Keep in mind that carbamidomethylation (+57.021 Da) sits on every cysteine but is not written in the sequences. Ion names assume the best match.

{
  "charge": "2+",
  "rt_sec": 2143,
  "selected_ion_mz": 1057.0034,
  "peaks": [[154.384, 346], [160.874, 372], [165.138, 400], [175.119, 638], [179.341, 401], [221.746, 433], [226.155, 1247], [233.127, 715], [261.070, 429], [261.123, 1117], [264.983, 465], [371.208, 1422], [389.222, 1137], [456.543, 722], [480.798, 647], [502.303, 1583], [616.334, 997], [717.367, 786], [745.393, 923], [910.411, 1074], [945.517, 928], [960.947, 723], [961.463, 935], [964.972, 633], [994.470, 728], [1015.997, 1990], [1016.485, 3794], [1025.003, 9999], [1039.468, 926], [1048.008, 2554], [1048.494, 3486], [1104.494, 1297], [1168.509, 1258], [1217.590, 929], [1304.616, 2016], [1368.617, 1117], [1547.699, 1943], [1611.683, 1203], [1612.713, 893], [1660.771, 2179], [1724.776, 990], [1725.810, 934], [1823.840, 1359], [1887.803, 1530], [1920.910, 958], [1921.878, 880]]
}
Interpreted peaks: 175.12 -> y1+ +R | 910.41 -> y7+ | 1039.47 -> y8+ +E | 1168.51 -> y9+ +E | 1368.62 -> y11+ +SL | 1611.68 -> y13+ +NE | 1724.78 -> y14+ +L | 226.16 -> b2+ +KP | 389.22 -> b3+ +Y | 502.30 -> b4+ +L | 616.33 -> b5+ +N | 745.39 -> b6+ +E | 945.52 -> b8+ +SL | 1104.49 -> y9-CH4SO+ | 1217.59 -> y10-CH4SO+ | 1304.62 -> y11-CH4SO+ | 1547.70 -> y13-CH4SO+ | 1920.91 -> y16-CH4SO+ | 371.21 -> b3-H2O+ | 1921.88 -> b16-NH3+ | 960.95 -> b16-H2O++ | 1025.00 -> p-CH4SO++ | 1048.01 -> p-H2O++ | 1048.49 -> p-NH3++
Match: KPYLNESLEEETM[+15.9949]NIMR
Conf.: 50%
Competing matches: KPYLNESLEEETMNIM[+15.9949]R (45%)
Protein match: Glycolate oxidase, subunit GlcD (ANACAC_01353, B0MCR1)
Position in protein: 431-447
Observed mass: 2111.992 Da

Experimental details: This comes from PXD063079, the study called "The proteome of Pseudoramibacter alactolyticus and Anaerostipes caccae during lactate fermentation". Species in the dataset: Anaerostipes caccae and Pseudoramibacter alactolyticus. Experimental condition: material: cells; time: mid-exponential phase. Digestion: trypsin. MS instrument: Q Exactive | fragmentation: HCD.